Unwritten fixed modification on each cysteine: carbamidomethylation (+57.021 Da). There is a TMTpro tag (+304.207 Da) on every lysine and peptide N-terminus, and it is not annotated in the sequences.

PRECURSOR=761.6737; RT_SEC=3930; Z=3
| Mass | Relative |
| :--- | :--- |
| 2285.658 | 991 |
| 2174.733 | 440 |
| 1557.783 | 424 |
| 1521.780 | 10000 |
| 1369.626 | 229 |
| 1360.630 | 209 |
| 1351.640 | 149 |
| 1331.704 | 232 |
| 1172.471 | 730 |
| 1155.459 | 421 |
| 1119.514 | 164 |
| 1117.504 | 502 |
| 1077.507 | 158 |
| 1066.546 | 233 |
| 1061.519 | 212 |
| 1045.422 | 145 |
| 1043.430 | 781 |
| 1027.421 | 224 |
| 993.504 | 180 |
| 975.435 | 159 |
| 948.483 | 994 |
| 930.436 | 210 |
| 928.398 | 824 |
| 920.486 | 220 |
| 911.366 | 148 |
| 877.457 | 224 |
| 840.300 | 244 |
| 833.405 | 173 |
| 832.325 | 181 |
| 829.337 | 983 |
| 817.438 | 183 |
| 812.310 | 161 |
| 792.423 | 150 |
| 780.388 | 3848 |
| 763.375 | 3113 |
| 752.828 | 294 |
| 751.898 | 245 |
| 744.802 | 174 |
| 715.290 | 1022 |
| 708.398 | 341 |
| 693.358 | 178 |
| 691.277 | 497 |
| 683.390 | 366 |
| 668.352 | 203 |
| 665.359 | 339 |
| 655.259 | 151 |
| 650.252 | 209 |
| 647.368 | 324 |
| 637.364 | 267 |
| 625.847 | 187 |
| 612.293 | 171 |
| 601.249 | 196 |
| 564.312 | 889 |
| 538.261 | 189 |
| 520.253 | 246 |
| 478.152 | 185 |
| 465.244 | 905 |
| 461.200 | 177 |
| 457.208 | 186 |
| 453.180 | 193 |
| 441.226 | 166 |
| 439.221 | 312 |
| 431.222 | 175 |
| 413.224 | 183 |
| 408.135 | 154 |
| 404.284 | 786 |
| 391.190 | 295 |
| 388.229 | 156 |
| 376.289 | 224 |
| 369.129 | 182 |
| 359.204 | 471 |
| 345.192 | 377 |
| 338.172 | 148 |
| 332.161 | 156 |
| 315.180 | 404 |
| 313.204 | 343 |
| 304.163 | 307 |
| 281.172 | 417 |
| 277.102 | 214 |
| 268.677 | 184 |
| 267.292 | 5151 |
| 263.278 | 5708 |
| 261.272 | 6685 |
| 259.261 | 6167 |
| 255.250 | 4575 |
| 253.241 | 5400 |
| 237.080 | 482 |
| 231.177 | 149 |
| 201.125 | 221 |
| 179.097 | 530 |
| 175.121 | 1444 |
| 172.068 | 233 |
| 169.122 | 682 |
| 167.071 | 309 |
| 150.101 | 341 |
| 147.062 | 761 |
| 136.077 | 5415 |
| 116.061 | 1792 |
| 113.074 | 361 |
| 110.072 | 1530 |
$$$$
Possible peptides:
  CVTDPAYEDVNNCHER, probability 99%
Mods: only the fixed ones
Monoisotopic mass: 2282.0017 Da
Precursor error: -1.1 ppm
Share of listed intensity explained: 24%
Bonds covered: 14 of 15
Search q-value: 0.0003
Order taken from the database: P5-A6
Annotation: 175.121 [y1]; 304.163 [y2]; 441.226 [y3]; 601.249 [y4]; 715.290 [y5]; 829.337 [y6]; 928.398 [y7]; 1043.430 [y8]; 1172.471 [y9]; 465.244 [b1]; 564.312 [b2]; 665.359 [b3]; 780.388 [b4]; 948.483 [b6]; 812.310 [y6-NH3]; 911.366 [y7-NH3]; 1155.459 [y9-NH3]; 637.364 [a3]; 920.486 [a6]; 332.161 [int. PAY]; 461.200 [int. PAYE]; 110.072 [imm. H]; 136.077 [imm. Y]

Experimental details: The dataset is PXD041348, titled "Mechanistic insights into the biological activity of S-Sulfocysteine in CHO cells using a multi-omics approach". Derived from Cricetulus griseus. Experimental condition: run type: fraction series; strain: CHO-K1 GS; material: cells; extract: tryptic peptides, high pH reversed-phase fraction; fraction: fraction 1. Proteins were digested with trypsin. Acquired on timsTOF Pro.